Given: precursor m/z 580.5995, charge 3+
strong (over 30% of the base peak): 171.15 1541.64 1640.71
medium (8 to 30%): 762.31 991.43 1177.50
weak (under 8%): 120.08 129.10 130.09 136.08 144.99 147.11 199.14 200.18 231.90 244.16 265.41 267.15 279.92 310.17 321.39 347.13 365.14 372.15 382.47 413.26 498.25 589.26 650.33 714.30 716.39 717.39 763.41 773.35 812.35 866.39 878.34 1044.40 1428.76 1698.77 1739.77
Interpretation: VVNSYWLNEDSTYK, carrying a sodium ion in place of a proton (+21.982 Da) at an undetermined site - high, 90%
Observed mass: 1738.777 Da
Peak identities: 1541.64 y12+, 1640.71 y13+, 171.15 a2+, 762.31 y12-H2O++, 1177.50 y9+, 991.43 y8+, 1739.77 prec+, 199.14 b2+, 714.30 y11++, 498.25 y4+, 147.11 y1+, 136.08 Y immonium, 878.34 y7+, 310.17 y2+, 812.35 y13-NH3++, 589.26 y9++, 347.13 int NSY-H2O, 130.09 y1-NH3+, 365.14 int NSY, 129.10 y1-H2O+

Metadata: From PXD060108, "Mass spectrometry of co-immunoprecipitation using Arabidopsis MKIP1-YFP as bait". The origin of the sample is Arabidopsis thaliana. Conditions of this sample: strain: Col-0; extract: anti-YFP co-immunoprecipitate. The digesting enzyme was trypsin. Note that the instrument was Q Exactive. Where isotope peaks gave a fragment's charge, it was converted to its singly charged m/z.